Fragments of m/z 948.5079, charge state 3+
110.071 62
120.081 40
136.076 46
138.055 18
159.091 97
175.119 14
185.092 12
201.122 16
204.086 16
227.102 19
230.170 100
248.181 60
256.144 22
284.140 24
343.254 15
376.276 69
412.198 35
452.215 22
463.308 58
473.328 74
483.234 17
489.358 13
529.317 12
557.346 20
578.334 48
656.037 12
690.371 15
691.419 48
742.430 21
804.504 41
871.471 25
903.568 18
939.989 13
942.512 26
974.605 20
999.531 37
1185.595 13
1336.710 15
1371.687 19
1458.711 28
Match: (+229.16)-IVDGQEAGWGESPWQAVLLDSK(+229.16)
Assignment confidence: confident
Formula: C123[13C]8H201N29[15N]2O39
Precursor mass error: +3.9 ppm
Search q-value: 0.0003
Protein match: Vitamin K-dependent protein C (PROC, P00745)
Precursor neutral mass: 2842.502 Da
Residues whose order the peaks leave open: V2-D3, G4-Q5, W9-E11, P13-Q15
Interpreted peaks: immonium W 159.091; internal SP 185.092; whole tag 230.170; internal PW-CO 256.144; internal PW 284.140; b1+ 343.254; y1+ 376.276; internal PWQ 412.198; y2+ 463.308; internal PWQA 483.234; b3+ 557.346; y3+ 578.334; y4+ 691.419; b5+ 742.430; y5+ 804.504; b6+ 871.471; y6+ 903.568; b7+ 942.512; y7+ 974.605; b8+ 999.531; b11+ 1371.687; b12+ 1458.711

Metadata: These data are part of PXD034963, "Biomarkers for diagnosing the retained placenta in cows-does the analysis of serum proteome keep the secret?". Biological source: Bos taurus. The study asked whether the serum proteome of dairy cows reveals biomarkers of retained placenta. Serum collected 12-24 h after calving from 9 cows with retained placenta and 6 with physiologic puerperium was compared by TMT-labelled LC-MS/MS, with each run holding five samples plus a pooled internal standard. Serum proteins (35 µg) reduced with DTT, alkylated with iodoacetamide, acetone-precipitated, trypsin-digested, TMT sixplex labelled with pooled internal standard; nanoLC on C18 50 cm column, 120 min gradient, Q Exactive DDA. Recorded for this sample: material: serum; time: 12-24 h after calving; mixed groups: retained placenta and physiologic puerperium samples plus pooled internal standard. Peptides were generated by digestion with trypsin. Analysis was carried out on Q Exactive.